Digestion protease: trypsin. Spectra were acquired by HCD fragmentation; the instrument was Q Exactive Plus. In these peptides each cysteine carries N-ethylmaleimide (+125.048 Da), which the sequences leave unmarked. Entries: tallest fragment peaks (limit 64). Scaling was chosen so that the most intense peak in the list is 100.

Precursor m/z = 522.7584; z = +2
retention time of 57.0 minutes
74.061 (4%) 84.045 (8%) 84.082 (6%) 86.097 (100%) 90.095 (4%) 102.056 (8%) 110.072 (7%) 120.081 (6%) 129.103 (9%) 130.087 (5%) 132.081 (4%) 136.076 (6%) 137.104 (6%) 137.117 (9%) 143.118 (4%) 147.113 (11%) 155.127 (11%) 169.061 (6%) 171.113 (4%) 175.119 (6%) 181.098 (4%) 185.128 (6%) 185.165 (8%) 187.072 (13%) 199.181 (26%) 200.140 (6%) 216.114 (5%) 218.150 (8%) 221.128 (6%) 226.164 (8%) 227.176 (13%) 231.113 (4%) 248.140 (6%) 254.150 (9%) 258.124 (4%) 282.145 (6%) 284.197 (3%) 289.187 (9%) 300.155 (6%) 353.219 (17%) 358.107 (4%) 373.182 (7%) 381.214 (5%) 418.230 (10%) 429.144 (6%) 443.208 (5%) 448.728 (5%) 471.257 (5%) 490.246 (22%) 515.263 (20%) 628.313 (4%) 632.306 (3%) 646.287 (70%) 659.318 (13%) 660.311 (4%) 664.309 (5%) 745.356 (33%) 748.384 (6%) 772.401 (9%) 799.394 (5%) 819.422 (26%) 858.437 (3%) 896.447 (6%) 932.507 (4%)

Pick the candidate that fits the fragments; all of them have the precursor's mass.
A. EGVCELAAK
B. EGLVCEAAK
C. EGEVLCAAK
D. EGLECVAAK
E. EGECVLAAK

B (EGLVCEAAK).

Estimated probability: 99%
Fragment annotation: 147.113 y1, 218.150 y2, 289.187 y3, 418.230 y4, 646.287 y5, 745.356 y6, 373.182 y6(2+), 858.437 y7, 187.072 b2, 300.155 b3, 129.103 y1-H2O, 130.087 y1-NH3, 200.140 y2-H2O, 169.061 b2-H2O, 282.145 b3-H2O, 381.214 b4-H2O, 102.056 a1, 143.118 internal GL-CO, 171.113 internal GL, 358.107 internal CE, 429.144 internal CEA, 84.045 E-H2O immonium, 84.082 K-NH3 immonium, 86.097 L/I immonium